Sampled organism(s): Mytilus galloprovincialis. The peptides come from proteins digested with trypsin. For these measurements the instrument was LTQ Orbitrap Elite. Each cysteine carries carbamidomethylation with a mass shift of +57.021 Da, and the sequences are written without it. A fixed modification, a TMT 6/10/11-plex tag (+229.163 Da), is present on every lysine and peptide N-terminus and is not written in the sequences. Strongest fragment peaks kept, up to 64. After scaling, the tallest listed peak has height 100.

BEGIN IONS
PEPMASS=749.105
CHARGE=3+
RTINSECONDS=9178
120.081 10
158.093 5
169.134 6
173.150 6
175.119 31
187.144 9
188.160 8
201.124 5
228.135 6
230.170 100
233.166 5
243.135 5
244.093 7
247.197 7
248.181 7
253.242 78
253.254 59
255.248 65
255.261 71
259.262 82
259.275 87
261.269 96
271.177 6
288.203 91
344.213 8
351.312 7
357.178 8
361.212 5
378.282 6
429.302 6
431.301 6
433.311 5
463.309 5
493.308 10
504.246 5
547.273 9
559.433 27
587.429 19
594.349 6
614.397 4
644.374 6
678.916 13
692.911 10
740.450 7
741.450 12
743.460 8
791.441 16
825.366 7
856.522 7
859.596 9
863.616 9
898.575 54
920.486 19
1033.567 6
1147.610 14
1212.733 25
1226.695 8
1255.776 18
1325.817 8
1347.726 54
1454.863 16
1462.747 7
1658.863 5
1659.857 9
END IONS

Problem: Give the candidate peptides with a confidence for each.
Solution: KPVN(+0.98)SLNLEFLQDIR
Probability correct: 0.99

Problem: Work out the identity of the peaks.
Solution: immonium F = 120.081, y1-NH3 = 158.093, y1 = 175.119, cleaved tag = 230.170, y2-NH3 = 271.177, y2 = 288.203, internal-NLE = 357.178, b5 2+ = 493.308, internal-NLEF = 504.246, a1 = 559.433, b1 = 587.429, y5 = 644.374, y6 = 791.441, b4 = 898.575, y7 = 920.486, y8 = 1033.567, y9 = 1147.610, b7 = 1212.733, b8 = 1325.817, y11 = 1347.726, b9 = 1454.863, y12 = 1462.747, y14 = 1658.863, y14 isotope = 1659.857

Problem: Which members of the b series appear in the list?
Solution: b1, b4, b5, b7, b8 and b9.

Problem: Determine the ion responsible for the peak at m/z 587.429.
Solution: The ion b1 gives the peak at m/z 587.429; it corresponds to the first residue (K), charge 1+.